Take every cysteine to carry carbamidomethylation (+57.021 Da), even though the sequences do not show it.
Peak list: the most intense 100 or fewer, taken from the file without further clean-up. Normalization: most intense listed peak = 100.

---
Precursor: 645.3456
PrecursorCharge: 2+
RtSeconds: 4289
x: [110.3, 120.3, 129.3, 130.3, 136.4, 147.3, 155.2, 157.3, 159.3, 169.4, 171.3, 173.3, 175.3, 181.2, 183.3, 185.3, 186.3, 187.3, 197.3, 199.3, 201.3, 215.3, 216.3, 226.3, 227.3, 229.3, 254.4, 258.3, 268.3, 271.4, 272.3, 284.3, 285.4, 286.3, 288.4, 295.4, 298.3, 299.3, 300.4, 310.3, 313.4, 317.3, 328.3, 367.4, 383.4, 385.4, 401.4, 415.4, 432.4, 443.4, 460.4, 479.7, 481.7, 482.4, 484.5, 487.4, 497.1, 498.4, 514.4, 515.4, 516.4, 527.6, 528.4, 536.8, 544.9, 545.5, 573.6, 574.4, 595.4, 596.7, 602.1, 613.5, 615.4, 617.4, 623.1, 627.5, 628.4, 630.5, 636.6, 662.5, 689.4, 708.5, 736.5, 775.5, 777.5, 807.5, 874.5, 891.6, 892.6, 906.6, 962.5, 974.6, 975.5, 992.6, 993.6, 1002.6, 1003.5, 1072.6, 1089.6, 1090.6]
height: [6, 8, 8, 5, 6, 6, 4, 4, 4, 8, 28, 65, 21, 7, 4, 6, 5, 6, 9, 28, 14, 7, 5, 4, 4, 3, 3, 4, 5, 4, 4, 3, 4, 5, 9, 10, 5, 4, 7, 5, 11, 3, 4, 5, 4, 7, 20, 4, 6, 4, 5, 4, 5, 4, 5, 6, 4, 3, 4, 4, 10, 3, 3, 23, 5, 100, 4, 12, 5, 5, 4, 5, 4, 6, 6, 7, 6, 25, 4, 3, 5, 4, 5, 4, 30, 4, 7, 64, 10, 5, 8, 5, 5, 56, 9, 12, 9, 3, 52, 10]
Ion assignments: 545.5 y(9) 2+, 173.3 a(2), 891.6 y(7), 992.6 y(8), 1089.6 y(9), 777.5 y(6), 630.5 y(5), 175.3 y(1), 401.4 y(3), 201.3 b(2), 1002.6 b(9), 1090.6 y(9) isotope, 516.4 y(4), 892.6 y(7) isotope, 288.4 y(2), 1003.5 b(9) isotope, 993.6 y(8) isotope, 120.3 immonium F, 874.5 y(7)-NH3, 613.5 y(5)-NH3, 298.3 b(3), 383.4 y(3)-H2O
Likeliest peptide: SLPTNFNDILR (prob. 99%)
Mods: none; Formula: C57H92N16O18; Calculated mass: 1288.6776 Da; Precursor mass error: -0.7 ppm; Explained intensity: 54%; Observed mass: 1288.677 Da; Order taken from the database: S1-L2

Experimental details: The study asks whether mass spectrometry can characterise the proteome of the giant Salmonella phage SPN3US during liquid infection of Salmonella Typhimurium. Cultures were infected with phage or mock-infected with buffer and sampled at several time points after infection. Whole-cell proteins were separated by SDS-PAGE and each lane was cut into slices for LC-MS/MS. The sample: organism: Salmonella enterica serovar Typhimurium; material: cells; medium: M9CA medium with glucose. Protease: trypsin. The spectra were recorded on Orbitrap Fusion Lumos. Fragments were measured at unit resolution, so match them within 0.5 m/z.